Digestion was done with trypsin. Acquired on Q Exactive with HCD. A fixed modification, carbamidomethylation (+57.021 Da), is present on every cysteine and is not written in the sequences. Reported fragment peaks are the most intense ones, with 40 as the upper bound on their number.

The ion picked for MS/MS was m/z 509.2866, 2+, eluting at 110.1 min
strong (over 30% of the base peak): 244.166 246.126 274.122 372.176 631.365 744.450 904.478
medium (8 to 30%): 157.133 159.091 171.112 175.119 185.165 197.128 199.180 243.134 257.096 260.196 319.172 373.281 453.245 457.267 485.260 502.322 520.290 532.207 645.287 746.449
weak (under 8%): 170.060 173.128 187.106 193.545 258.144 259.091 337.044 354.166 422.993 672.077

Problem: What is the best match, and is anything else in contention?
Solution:
1) ICIEEILK (confidence 99%)

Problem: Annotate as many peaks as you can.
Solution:
260.196 → y2 +LK
373.281 → y3 +I
502.322 → y4 +E
631.365 → y5 +E
744.450 → y6 +I
904.478 → y7 +C
274.122 → b2 +IC
645.287 → b5 +IEE
246.126 → a2
243.134 → int IE
259.091 → int EE
354.166 → int IEE-H2O
372.176 → int IEE
485.260 → int IEEI
532.207 → int CIEE

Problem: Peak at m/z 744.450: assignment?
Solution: The peak at m/z 744.450 belongs to y6, i.e. the last 6 residues (IEEILK), charge 1+.

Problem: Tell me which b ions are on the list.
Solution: b2 and b5.